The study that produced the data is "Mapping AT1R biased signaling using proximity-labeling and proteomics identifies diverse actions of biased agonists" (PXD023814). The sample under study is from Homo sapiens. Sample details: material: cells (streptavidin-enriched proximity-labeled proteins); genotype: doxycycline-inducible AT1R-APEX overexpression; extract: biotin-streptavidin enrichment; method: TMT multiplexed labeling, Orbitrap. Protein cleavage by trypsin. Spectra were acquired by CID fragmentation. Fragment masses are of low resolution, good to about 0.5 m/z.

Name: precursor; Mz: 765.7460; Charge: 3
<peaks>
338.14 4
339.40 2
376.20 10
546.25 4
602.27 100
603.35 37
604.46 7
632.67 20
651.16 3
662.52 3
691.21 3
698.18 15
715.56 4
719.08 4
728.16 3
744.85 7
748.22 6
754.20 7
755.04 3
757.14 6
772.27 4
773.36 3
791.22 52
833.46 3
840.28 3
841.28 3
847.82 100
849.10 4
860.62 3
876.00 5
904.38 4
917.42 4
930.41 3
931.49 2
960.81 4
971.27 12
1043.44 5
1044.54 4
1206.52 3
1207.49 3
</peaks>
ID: (tmt)-TDIELEIYGMEGIPEK(tmt) 99%
Calculated monoisotopic mass: 2294.2121 Da
Intensity explained: 76%
From protein: BUB3-interacting and GLEBS motif-containing protein ZNF207 (ZNF207, O43670)
Residues: 73-88
Organism: Homo sapiens
Measured neutral mass: 2294.216 Da
Order not shown by the fragments: T1-E6, M10-E11, P14-E15
Peak identities: y1 at 376.20; y3 at 602.27; y3 isotope at 603.35; b9++ at 632.67; b10++ or y4-NH3 at 698.18; y4 at 715.56; y5 at 772.27; b12++ at 791.22; b13++ at 847.82; b6 at 930.41; b6 isotope at 931.49; b7 at 1043.44; b7 isotope at 1044.54; b8 at 1206.52